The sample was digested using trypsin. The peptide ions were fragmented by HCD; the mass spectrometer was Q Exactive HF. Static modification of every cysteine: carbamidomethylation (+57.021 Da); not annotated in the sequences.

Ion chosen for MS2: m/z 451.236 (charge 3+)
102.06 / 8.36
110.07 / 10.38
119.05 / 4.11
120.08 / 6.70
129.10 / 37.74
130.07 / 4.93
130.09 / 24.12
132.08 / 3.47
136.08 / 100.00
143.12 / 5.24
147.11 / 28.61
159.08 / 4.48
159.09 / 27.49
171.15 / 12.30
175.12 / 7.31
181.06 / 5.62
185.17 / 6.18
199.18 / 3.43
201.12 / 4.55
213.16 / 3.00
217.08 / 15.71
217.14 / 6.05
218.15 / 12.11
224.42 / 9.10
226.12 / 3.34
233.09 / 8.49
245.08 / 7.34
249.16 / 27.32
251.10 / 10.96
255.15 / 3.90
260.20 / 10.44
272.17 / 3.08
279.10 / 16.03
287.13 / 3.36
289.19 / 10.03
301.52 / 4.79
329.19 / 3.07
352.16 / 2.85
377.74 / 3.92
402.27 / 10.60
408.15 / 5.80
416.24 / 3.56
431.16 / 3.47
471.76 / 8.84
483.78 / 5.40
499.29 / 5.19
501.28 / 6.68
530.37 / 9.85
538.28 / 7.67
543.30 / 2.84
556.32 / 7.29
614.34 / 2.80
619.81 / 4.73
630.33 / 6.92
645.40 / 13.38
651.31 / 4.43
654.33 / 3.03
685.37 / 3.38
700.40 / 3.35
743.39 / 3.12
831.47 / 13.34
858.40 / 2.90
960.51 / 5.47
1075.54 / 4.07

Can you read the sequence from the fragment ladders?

The precursor's neutral mass is 1350.686 Da, given m/z 451.236 and charge 3+.

We read the y series from the C-terminus, starting from water plus a proton (19.018):
y1 147.11: +128.09 = K
y2 218.15: +71.04 = A
y3 289.19: +71.04 = A
y4 402.27: +113.08 = L/I
y5 530.37: +128.10 = K
y6 645.40: +115.03 = D
y7 831.47: +186.07 = W
y8 960.51: +129.04 = E
y9 1075.54: +115.03 = D
Last y ion to MH+: 276.15 = a gap that could be L/I + Y

These steps get as far as {276.15}DEWDKLAAK, leaving the gaps open. Any L could be I.

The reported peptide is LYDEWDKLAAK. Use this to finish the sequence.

276.15 = LY (calculated 276.147)
Total: 1350.682 Da calculated, 1350.686 Da from the precursor.

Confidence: 0.99
Fragment assignments: 136.08 Imm-Y, 129.10 y_1-H2O, 147.11 y_1, 159.09 Imm-W, 249.16 a_2, 130.09 y_1-NH3, 279.10 internal YD, 217.08 internal DE-CO, 645.40 y_6, 831.47 y_7, 218.15 y_2, 251.10 internal YD-CO, 402.27 y_4, 289.19 y_3, 530.37 y_5, 471.76 y_8-H2O++, 102.06 Imm-E, 538.28 y_9++, 245.08 internal DE, 960.51 y_8, 619.81 y_10++, 201.12 y_2-NH3, 1075.54 y_9, 416.24 y_7++, 431.16 internal DEW, 543.30 internal WDKL